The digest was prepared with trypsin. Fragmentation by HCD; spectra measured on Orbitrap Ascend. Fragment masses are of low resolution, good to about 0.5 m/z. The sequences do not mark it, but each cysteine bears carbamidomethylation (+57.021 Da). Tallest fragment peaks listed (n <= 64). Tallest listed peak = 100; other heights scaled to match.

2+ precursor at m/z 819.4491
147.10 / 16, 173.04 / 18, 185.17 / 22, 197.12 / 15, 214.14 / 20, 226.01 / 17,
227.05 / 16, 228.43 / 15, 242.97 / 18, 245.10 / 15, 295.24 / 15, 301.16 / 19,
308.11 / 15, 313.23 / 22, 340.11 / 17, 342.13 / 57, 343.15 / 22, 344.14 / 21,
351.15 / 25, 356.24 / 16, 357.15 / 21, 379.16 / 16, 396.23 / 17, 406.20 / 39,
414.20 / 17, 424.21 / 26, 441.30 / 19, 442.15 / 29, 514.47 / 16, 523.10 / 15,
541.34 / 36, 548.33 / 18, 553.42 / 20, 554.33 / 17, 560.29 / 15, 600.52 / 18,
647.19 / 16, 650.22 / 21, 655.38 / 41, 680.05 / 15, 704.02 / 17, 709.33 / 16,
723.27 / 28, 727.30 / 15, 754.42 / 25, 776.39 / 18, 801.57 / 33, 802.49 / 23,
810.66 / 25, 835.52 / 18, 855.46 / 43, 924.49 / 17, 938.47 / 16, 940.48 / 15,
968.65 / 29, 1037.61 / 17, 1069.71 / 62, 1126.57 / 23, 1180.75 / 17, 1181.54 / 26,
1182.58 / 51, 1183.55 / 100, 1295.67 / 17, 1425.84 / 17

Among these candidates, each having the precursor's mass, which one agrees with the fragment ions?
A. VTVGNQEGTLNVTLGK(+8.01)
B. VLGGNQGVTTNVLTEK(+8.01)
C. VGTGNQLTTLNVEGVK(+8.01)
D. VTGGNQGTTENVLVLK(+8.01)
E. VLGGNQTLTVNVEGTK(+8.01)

It's E: VLGGNQTLTVNVEGTK(+8.01). Count of matched b and y ions: 1 for A, 3 for B, 2 for C, 1 for D and 10 for E.

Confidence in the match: very high
Fragment annotation: 185.17: a2 | 295.24: y3-H2O | 313.23: y3 | 424.21: b5-NH3 or y4-H2O | 441.30: b5 | 442.15: y4 | 541.34: y5 | 655.38: y6 | 754.42: y7 | 810.66: precursor-H2O++ | 855.46: y8 | 968.65: y9 | 1069.71: y10 | 1425.84: y14